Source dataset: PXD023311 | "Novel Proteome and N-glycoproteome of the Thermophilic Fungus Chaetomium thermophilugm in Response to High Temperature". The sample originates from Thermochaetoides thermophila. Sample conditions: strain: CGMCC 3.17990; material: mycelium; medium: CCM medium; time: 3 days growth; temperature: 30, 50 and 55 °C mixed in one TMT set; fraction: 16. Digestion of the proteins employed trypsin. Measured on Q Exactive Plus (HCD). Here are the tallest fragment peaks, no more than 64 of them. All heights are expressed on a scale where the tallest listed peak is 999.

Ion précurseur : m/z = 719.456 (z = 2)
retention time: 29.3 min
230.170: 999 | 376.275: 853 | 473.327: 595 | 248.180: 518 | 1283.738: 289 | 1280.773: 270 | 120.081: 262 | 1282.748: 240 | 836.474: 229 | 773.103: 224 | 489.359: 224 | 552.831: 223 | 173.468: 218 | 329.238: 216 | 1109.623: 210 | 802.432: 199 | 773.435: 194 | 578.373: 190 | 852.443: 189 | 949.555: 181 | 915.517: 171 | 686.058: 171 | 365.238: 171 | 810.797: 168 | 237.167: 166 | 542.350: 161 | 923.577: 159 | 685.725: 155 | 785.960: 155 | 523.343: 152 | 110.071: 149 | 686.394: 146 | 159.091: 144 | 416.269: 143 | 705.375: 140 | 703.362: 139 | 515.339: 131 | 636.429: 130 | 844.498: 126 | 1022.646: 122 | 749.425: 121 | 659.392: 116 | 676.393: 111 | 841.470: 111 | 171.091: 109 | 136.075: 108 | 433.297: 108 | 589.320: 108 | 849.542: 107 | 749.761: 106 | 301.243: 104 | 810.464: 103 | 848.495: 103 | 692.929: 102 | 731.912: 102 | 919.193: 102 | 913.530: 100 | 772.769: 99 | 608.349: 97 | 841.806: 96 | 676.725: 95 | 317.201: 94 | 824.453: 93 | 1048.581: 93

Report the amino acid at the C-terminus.
The residue is lysine (K).

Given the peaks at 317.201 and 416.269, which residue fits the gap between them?
The distance between the peaks is 99.068, which fits the residue mass of valine (V), 99.068.

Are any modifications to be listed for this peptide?
Yes, the following: a TMT 6/10/11-plex tag on the N-terminus and a TMT 6/10/11-plex tag on K9.

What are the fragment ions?
ion	m/z
imm F	120.081
cleaved tag	230.170
b1	317.201
y1	376.275
b2	416.269
y2	489.359
b3	515.339
b6	836.474
y6	923.577
b7	949.555
y7	1022.646

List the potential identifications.
(+229.16)-SVVSSFILK(+229.16) - firm

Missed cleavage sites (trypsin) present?
Missed cleavages: none.

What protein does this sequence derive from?
Nudix hydrolase domain-containing protein (CTHT_0040150, G0S8S3, Chaetomium thermophilum), residues 11 to 19.

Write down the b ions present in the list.
b1, b2, b3, b6 and b7.

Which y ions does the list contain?
y1, y2, y6 and y7.